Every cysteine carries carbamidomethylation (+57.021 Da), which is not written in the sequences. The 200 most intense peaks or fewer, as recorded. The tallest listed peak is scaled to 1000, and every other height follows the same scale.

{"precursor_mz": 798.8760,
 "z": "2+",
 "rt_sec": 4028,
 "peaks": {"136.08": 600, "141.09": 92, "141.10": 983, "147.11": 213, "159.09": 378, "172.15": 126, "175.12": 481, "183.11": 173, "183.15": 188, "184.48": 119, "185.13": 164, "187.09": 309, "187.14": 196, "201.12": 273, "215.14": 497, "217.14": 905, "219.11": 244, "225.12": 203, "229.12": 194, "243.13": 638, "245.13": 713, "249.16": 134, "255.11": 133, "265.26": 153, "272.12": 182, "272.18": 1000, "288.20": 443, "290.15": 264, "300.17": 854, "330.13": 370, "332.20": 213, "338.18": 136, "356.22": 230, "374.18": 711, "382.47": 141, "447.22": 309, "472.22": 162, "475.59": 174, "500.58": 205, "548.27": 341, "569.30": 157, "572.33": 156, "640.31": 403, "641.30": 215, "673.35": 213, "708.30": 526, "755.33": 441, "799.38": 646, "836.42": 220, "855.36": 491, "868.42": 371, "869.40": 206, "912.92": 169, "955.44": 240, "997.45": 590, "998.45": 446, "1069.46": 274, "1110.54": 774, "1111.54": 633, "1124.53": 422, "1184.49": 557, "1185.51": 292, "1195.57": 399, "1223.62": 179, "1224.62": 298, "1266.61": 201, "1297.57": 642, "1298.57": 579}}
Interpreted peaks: 147.11 y1 +K, 447.22 y4 +GNE, 548.27 y5 +T, 708.30 y6 +C, 855.36 y7 +F, 1069.46 y9 +DV, 1184.49 y10 +D, 1297.57 y11 +L, 300.17 b2 +LW, 272.18 a2, 330.13 int. DDV, 159.09 imm. W, 1298.57 y11 iso1
Rank 1: LWLDDVFCTGNEK, 0.99
Modified residues: only the fixed ones
Molecular formula: C71H105N17O23S
Precursor mass error: +5.3 ppm
Share of listed intensity explained: 27%
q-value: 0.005
Order taken from the database: L1-W2, D5-V6, G10-E12

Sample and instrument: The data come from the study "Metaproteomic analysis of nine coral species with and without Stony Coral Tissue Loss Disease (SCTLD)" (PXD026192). Sample conditions: organism: Colpophyllia natans; material: coral nubbin (tissue with skeleton). Digest: trypsin. Instrument: Orbitrap Fusion Lumos.